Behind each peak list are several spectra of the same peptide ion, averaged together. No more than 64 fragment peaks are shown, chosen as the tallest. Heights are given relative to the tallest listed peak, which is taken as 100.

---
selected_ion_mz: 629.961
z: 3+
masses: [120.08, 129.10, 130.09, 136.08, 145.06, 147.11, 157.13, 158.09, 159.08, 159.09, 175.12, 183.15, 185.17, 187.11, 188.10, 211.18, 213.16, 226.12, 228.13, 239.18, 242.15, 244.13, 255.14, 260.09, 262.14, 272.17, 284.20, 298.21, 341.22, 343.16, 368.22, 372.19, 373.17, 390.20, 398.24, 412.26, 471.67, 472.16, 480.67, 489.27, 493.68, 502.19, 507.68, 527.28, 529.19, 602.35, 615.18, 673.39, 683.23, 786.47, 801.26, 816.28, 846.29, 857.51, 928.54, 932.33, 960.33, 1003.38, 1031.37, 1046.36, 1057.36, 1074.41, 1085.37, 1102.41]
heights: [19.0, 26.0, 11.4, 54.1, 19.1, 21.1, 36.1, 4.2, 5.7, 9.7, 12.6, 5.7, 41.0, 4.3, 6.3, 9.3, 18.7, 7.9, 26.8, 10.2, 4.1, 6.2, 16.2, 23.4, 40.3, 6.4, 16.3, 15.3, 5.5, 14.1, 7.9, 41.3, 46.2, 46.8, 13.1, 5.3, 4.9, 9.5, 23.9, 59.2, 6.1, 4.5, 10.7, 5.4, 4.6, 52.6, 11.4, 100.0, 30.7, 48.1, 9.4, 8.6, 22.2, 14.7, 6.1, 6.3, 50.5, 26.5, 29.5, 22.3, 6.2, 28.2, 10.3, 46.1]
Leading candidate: SGDANTDYNAAIALVQDK plus a sodium ion in place of a proton (+21.982 Da), site not determined (prob. 99%)
Marked peaks:
y(6) 673.39
y(4) 489.27
Y immonium 136.08
y(5) 602.35
b(9) 960.33
y(7) 786.47
y(3) 390.20
y(3)-NH3 373.17
b(11) 1102.41
y(3)-H2O 372.19
int(LV-CO) 185.17
y(2) 262.14
b(7) 683.23
b(10) 1031.37
a(11) 1074.41
int(VQ) 228.13
a(10) 1003.38
y(1)-H2O 129.10
b(3) 260.09
b(8) 846.29
y(1) 147.11
b(2) 145.06
int(LV) 213.16
int(ALV) 284.20
int(IAL) 298.21
y(8) 857.51
int(VQD) 343.16
y(1)-NH3 130.09
a(9) 932.33
y(2)-H2O 244.13
y(9) 928.54
int(LVQ) 341.22
int(ALVQ) 412.26
b(6)-NH3 529.19

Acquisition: Sample organism: Escherichia coli. MS/MS fragmentation: HCD.